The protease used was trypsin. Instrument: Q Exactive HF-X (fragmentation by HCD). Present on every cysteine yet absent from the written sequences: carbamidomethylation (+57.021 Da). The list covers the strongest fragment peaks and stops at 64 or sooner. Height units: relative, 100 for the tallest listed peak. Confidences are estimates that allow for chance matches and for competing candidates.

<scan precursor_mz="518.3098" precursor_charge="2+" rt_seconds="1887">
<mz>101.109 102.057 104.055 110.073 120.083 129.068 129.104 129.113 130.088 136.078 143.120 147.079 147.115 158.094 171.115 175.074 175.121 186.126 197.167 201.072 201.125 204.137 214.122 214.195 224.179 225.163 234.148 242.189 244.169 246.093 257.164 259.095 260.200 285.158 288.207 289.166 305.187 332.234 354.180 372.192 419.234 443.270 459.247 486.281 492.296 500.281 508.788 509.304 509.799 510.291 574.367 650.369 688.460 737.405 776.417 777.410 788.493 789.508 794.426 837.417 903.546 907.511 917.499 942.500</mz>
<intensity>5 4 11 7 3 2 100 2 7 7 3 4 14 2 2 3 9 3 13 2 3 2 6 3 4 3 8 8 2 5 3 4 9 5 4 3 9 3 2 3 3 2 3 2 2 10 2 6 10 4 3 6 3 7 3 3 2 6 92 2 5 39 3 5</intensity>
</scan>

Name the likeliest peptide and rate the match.
  KIGSGTFVAR | firm

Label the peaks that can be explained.
101.109 -> a1, 120.083 -> immonium F, 158.094 -> y1-NH3, 175.121 -> y1, 214.195 -> a2, 224.179 -> b2-H2O, 225.163 -> b2-NH3, 242.189 -> b2, 419.234 -> internal TFVA, 443.270 -> b5, 492.296 -> y4, 509.304 -> p-H2O++, 509.799 -> p-NH3++, 650.369 -> y6, 737.405 -> y7, 776.417 -> y8-H2O, 794.426 -> y8, 907.511 -> y9

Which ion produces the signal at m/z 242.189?
It is b2 at m/z 242.189: the first 2 residues (KI), charge 1+.

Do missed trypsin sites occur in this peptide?
The sequence shows 1: after K1.

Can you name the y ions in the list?
y1, y4, y6, y7, y8 and y9.

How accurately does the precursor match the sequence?
The calculated m/z comes out at 518.3009, for an error of +17.1 ppm.